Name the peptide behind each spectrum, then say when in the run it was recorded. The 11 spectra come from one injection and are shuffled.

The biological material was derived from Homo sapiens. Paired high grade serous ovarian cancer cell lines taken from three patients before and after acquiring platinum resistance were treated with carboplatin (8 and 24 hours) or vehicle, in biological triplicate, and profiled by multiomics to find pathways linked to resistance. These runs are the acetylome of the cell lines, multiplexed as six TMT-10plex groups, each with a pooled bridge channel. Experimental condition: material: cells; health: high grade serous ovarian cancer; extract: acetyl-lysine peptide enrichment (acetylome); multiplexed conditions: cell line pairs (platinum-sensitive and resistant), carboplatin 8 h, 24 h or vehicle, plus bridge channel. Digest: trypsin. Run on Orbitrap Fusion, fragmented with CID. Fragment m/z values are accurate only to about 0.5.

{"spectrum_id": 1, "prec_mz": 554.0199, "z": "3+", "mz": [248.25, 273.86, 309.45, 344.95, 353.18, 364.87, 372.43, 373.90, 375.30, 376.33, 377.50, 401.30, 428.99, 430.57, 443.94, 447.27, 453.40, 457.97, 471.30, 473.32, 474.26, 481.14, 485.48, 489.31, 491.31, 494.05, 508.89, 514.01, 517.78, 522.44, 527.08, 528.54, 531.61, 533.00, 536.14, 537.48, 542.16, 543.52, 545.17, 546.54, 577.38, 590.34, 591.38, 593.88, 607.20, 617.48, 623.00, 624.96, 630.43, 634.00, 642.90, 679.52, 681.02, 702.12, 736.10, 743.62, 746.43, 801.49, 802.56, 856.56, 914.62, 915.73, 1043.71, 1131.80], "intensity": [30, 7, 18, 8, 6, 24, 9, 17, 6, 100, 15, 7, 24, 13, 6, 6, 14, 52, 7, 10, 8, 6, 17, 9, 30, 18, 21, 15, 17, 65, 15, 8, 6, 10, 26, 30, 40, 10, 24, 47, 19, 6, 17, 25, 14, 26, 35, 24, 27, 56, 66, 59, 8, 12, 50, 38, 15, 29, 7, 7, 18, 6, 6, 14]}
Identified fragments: 273.86 -> y2^2, 309.45 -> y3^2, 373.90 -> y4^2, 376.33 -> y1, 377.50 -> y1 isotope, 401.30 -> b5^2, 430.57 -> y5^2, 457.97 -> b6^2, 522.44 -> b7^2, 546.54 -> y2, 591.38 -> b3, 617.48 -> y3, 634.00 -> b9-H2O^2, 642.90 -> b9^2, 746.43 -> y4, 801.49 -> b5, 802.56 -> b5 isotope, 914.62 -> b6, 915.73 -> b6 isotope, 1043.71 -> b7
Top hit: [+229.1629]-TLFPLIEAK[+42.0106]K[+229.1629] (secure, 99%)
Retention time: 122.2 min

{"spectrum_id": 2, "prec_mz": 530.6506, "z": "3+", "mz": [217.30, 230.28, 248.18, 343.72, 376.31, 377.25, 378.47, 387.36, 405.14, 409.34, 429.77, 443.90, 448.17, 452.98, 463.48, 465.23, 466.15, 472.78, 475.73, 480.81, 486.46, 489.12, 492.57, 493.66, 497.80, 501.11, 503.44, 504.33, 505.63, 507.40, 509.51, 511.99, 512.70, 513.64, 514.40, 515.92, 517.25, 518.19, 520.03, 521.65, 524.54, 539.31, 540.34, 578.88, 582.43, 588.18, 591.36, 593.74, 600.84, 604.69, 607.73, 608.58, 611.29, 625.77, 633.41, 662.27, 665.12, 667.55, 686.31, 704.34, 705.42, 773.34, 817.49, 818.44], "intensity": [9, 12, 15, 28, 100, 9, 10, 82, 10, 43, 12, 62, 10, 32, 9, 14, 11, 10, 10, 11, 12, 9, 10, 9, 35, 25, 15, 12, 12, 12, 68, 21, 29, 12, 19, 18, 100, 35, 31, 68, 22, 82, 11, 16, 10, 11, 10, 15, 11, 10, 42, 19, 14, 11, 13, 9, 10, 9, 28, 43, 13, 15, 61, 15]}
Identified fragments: 343.72 -> b4-H2O^2 or y3^2, 376.31 -> y1, 377.25 -> y1 isotope, 387.36 -> y4^2, 409.34 -> b5^2, 443.90 -> y5^2, 452.98 -> b6^2, 517.25 -> b7-H2O^2, 539.31 -> y2, 540.34 -> y2 isotope, 591.36 -> b3, 607.73 -> b8^2, 686.31 -> y3, 704.34 -> b4, 705.42 -> b4 isotope, 773.34 -> y4, 817.49 -> b5, 818.44 -> b5 isotope
Top hit: [+229.1629]-TIFIISM[+15.9949]YK[+229.1629] (secure, 99%)
Retention time: 108.6 min

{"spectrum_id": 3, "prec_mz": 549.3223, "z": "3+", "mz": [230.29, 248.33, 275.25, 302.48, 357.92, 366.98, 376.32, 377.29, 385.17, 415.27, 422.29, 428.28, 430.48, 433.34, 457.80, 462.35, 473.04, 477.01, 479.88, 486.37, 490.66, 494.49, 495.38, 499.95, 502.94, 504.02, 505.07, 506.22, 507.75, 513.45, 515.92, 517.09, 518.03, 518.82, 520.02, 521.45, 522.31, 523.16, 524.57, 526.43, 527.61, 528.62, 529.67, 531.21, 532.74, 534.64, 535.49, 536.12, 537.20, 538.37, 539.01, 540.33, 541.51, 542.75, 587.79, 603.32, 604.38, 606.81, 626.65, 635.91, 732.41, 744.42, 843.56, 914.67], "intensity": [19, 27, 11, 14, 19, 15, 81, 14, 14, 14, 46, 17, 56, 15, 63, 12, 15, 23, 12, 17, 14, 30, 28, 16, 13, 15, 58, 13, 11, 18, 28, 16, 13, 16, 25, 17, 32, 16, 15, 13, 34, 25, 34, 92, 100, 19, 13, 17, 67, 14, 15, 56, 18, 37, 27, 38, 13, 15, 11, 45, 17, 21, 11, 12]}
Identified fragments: 366.98 -> y4^2, 376.32 -> y1, 377.29 -> y1 isotope, 422.29 -> b6^2, 428.28 -> b2-H2O, 457.80 -> b7^2, 522.31 -> b8^2, 603.32 -> y3, 604.38 -> y3 isotope, 635.91 -> b10^2, 732.41 -> y4, 744.42 -> b5, 843.56 -> b6, 914.67 -> b7
Top hit: [+229.1629]-ESAINVAEGK[+42.0106]K[+229.1629] (secure, 98%)
Retention time: 51.8 min

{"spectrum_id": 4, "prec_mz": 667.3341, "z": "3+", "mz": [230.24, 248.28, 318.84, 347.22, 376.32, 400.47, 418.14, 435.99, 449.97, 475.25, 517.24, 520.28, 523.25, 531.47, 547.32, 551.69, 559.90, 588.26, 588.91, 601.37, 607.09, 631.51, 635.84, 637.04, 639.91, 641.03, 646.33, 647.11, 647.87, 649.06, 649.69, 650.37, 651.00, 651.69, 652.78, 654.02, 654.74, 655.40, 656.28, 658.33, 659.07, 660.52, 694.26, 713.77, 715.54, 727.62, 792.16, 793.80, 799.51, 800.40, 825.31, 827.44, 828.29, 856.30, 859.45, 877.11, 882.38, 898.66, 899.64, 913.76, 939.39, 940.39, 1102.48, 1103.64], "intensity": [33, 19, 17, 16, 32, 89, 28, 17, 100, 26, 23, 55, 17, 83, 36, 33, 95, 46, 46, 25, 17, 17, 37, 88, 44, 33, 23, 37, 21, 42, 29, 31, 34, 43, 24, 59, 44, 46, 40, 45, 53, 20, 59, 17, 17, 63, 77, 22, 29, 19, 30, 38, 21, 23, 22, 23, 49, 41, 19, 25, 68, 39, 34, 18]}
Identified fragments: 318.84 -> b4^2, 347.22 -> y3, 400.47 -> b5^2, 418.14 -> y4, 449.97 -> b6^2, 523.25 -> b3, 531.47 -> b7^2, 547.32 -> y5, 551.69 -> y10^2, 559.90 -> b8^2, 588.26 -> b9^2, 601.37 -> y11^2, 654.02 -> b10^2, 694.26 -> y6, 727.62 -> b11^2, 792.16 -> b12^2, 799.51 -> b5, 800.40 -> b5 isotope, 825.31 -> y7, 827.44 -> b13^2, 856.30 -> b14^2, 882.38 -> y8, 898.66 -> b6, 899.64 -> b6 isotope, 913.76 -> b15^2, 939.39 -> y9, 940.39 -> y9 isotope, 1102.48 -> y10, 1103.64 -> y10 isotope
Top hit: [+229.1629]-HGVLYVYGGMFEAGDR (secure, 99%)
Retention time: 86.0 min

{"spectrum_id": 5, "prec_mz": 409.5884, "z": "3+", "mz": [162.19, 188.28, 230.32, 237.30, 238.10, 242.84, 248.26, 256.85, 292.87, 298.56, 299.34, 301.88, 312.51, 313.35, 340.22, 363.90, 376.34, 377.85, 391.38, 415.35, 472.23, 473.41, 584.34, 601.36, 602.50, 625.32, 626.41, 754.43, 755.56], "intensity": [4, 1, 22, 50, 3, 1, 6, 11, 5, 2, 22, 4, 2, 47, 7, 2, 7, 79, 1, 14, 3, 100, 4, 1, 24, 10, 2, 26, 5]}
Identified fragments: 237.30 -> y2^2, 256.85 -> b3^2, 301.88 -> y3^2, 313.35 -> b4^2, 376.34 -> y1, 377.85 -> b5^2, 415.35 -> b2, 473.41 -> y2, 584.34 -> y3-H2O, 602.50 -> y3, 625.32 -> b4, 626.41 -> b4 isotope, 754.43 -> b5, 755.56 -> b5 isotope
Top hit: [+229.1629]-GQPLEPK[+229.1629] (secure, 99%)
Retention time: 30.4 min

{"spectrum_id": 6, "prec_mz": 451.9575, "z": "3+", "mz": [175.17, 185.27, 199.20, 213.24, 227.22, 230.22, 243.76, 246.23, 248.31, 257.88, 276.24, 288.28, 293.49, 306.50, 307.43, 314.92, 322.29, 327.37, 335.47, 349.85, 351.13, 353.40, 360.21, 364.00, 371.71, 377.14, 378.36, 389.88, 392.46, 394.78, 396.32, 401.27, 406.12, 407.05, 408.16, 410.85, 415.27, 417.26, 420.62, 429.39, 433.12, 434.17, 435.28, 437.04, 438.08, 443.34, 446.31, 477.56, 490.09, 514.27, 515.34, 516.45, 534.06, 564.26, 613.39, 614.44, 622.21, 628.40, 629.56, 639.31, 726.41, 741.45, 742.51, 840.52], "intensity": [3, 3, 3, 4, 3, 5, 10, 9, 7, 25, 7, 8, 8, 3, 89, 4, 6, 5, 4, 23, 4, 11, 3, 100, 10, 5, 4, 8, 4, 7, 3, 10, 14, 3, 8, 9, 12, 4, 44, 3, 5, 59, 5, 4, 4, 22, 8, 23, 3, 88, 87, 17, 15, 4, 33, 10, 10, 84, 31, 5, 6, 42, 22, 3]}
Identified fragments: 175.17 -> y1, 257.88 -> b2^2, 288.28 -> y2, 307.43 -> b3^2, 314.92 -> y5^2, 364.00 -> b4^2, 371.71 -> y6^2, 377.14 -> b1, 401.27 -> y3, 420.62 -> y7^2 or b5^2, 446.31 -> precursor-H2O^3, 477.56 -> b6^2, 514.27 -> b2, 534.06 -> b7^2, 613.39 -> b3, 614.44 -> b3 isotope, 628.40 -> y5, 629.56 -> y5 isotope, 726.41 -> b4, 741.45 -> y6, 742.51 -> y6 isotope, 840.52 -> y7
Top hit: [+229.1629]-FHVLLNILR (secure, 99%)
Retention time: 115.2 min

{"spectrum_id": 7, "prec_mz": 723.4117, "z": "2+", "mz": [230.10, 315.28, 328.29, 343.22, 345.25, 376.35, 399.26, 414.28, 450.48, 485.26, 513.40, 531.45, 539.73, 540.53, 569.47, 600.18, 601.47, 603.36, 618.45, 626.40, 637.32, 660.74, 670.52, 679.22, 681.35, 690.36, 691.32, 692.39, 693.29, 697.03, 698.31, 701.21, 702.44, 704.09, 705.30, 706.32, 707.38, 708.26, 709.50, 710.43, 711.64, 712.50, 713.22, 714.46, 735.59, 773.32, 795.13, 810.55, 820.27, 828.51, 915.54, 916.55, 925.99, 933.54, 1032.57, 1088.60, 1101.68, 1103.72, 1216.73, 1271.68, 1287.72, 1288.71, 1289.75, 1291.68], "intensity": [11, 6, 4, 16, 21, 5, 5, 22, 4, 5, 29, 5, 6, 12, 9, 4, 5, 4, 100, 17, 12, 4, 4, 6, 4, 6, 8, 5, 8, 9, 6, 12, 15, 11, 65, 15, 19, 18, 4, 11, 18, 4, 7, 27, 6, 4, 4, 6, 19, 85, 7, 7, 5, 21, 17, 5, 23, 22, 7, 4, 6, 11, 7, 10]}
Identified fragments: 315.28 -> a1, 328.29 -> y2-NH3, 343.22 -> b1, 345.25 -> y2, 414.28 -> b2, 485.26 -> a3, 513.40 -> b3, 531.45 -> y4, 601.47 -> y5-NH3, 618.45 -> y5, 626.40 -> b4, 714.46 -> precursor-H2O^2, 810.55 -> b6-H2O, 820.27 -> y7, 828.51 -> b6, 933.54 -> y8, 1032.57 -> y9, 1101.68 -> b9, 1103.72 -> y10, 1271.68 -> b10
Top hit: [+229.1629]-LAVISDSGEK[+42.0106]R (secure, 99%)
Retention time: 55.4 min

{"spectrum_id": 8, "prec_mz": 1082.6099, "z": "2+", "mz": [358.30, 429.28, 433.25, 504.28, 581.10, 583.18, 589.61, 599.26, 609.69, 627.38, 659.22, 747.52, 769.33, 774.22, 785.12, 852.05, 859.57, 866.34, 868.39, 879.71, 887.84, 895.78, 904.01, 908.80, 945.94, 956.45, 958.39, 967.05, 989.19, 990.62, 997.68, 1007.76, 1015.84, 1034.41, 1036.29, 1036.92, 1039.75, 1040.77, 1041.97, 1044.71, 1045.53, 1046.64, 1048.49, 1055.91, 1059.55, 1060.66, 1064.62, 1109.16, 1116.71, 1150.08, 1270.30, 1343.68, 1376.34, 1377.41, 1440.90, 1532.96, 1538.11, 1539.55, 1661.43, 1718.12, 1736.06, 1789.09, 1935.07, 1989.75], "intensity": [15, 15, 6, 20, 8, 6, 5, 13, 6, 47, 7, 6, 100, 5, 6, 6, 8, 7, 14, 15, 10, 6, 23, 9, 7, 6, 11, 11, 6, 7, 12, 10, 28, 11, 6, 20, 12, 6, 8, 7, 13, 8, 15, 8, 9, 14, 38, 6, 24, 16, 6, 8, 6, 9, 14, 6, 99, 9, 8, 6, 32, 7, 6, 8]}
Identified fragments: 358.30 -> b2, 429.28 -> b3, 433.25 -> y2, 504.28 -> y3, 599.26 -> a5, 627.38 -> b5, 769.33 -> y14^2, 859.57 -> y16-H2O^2, 868.39 -> y16^2, 904.01 -> y17^2, 958.39 -> y8, 997.68 -> y9-H2O, 1015.84 -> y9, 1048.49 -> b9, 1116.71 -> y10, 1343.68 -> y12, 1440.90 -> y13, 1532.96 -> b15, 1538.11 -> y14, 1718.12 -> y16-H2O, 1736.06 -> y16
Top hit: [+229.1629]-GAAPTPPGK[+42.0106]TGPSAAQAGK[+229.1629] (secure, 99%)
Retention time: 41.1 min

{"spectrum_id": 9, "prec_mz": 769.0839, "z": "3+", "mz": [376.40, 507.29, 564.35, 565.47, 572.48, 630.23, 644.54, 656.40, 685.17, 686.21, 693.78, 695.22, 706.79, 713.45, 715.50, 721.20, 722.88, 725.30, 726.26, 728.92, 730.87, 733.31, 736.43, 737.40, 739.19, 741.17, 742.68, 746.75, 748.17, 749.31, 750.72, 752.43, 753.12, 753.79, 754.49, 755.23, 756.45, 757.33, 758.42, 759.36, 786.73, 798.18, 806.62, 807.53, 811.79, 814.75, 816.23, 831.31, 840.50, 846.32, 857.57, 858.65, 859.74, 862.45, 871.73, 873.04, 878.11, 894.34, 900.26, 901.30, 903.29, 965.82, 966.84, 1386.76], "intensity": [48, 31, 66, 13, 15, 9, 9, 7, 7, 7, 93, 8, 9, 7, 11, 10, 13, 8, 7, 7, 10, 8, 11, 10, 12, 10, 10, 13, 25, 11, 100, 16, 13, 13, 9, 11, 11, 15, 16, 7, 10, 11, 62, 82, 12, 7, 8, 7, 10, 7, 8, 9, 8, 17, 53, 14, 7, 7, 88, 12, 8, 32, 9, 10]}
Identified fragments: 376.40 -> y1, 507.29 -> y2, 564.35 -> y3, 565.47 -> y3 isotope, 572.48 -> b3, 656.40 -> b4-NH3, 685.17 -> b10-H2O^2, 693.78 -> b10^2 or y4, 750.72 -> b11^2, 786.73 -> b5, 798.18 -> b12-H2O^2, 806.62 -> y5, 858.65 -> y13-H2O^2, 871.73 -> b13^2, 900.26 -> b14^2, 965.82 -> b15^2, 1386.76 -> b10
Top hit: [+229.1629]-DGK[+42.0106]TLNDELEIIEGMK[+229.1629] (secure, 99%)
Retention time: 131.9 min

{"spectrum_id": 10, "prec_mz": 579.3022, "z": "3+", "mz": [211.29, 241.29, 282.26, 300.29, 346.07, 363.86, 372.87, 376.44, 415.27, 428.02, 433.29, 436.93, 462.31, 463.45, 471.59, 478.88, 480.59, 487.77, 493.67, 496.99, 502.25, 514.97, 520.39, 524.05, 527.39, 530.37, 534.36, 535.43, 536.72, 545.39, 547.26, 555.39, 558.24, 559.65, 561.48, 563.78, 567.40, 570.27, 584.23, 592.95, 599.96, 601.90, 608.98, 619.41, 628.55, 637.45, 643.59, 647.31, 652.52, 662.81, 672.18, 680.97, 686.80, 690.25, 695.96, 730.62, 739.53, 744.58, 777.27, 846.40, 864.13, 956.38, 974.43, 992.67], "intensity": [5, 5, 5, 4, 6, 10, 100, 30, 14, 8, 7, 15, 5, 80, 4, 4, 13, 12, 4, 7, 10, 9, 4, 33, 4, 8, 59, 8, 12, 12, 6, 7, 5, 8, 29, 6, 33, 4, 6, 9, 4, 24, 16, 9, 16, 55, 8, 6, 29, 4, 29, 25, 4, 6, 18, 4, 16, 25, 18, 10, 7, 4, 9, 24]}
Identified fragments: 372.87 -> y5^2, 376.44 -> y1, 415.27 -> b4-H2O, 433.29 -> b4, 436.93 -> y6^2, 463.45 -> y2, 480.59 -> y7^2, 496.99 -> b9^2, 502.25 -> b5-H2O, 514.97 -> y8-H2O^2, 520.39 -> b5, 524.05 -> y8^2, 534.36 -> y3, 535.43 -> y3 isotope, 545.39 -> b10^2, 592.95 -> b11-H2O^2, 601.90 -> b11^2, 608.98 -> y9^2, 628.55 -> b12-H2O^2, 637.45 -> b12^2, 652.52 -> y10^2, 680.97 -> b13^2, 690.25 -> b6, 695.96 -> y11^2, 739.53 -> y12^2, 744.58 -> y5, 777.27 -> b7, 846.40 -> b8-H2O, 974.43 -> b9-H2O, 992.67 -> b9
Top hit: [+42.0106]-SESSSK[+42.0106]SSQPLASK[+229.1629] (secure, 99%)
Retention time: 34.0 min

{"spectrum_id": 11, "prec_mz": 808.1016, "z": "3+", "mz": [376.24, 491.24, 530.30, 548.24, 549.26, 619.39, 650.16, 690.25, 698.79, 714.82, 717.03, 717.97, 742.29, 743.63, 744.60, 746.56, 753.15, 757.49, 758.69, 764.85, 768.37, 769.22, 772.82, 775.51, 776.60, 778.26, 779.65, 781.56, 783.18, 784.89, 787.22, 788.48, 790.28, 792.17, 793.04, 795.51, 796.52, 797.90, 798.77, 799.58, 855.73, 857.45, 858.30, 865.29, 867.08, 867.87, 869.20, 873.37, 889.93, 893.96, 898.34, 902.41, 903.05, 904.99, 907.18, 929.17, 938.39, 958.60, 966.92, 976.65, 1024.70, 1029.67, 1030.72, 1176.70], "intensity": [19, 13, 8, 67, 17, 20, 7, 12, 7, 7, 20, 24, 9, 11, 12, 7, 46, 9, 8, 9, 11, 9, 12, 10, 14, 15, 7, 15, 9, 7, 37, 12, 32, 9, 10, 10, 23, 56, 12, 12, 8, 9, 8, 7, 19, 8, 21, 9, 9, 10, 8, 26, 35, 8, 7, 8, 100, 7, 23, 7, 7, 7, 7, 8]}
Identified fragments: 376.24 -> y1, 491.24 -> y2, 530.30 -> y3-H2O, 548.24 -> y3, 549.26 -> y3 isotope, 619.39 -> y4, 690.25 -> y5, 753.15 -> b11^2, 857.45 -> b5, 867.08 -> b13^2, 902.41 -> b14^2, 938.39 -> b15^2, 958.60 -> b6, 966.92 -> b16^2, 976.65 -> y16^2, 1029.67 -> b7, 1176.70 -> b8
Top hit: [+229.1629]-QIESK[+42.0106]TAFQEALDAAGDK[+229.1629] (secure, 99%)
Retention time: 106.8 min